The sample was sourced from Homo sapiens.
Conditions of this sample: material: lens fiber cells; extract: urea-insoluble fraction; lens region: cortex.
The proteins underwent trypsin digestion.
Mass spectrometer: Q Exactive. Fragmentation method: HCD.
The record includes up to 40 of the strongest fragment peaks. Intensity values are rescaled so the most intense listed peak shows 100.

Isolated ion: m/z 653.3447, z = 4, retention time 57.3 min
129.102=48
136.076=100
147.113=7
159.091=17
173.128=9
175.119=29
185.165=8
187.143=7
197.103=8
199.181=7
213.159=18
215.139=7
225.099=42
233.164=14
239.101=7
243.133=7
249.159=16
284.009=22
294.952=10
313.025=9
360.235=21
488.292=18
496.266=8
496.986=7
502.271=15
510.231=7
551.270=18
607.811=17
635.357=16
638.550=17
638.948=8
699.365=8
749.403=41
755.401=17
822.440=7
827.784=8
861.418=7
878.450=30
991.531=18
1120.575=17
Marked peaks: 175.119 = y1; 360.235 = y3; 488.292 = y4; 635.357 = y5; 749.403 = y6; 878.450 = y7; 991.531 = y8; 496.266 = y8^2; 1120.575 = y9; 755.401 = y12^2; 225.099 = b2; 510.231 = b5; 551.270 = b11^2; 607.811 = b12^2; 861.418 = y7-17; 197.103 = a2; 185.165 = int(VI-28); 213.159 = int(VI); 215.139 = int(EL-28); 243.133 = int(EL); 136.076 = imm Y
Candidate peptides: {"SHGDLGGSYKVILYELENFQGKR": 0.99}
Modified residues: none
Matched intensity: 65%
Bond coverage: 12 of 22
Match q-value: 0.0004
From protein: Beta-crystallin B3 (CRYBB3, P26998)
Residues: 16-38
Order not fixed by the main ion series: S1-H2, G3-L5, G6-V11, L13-Y14, G21-K22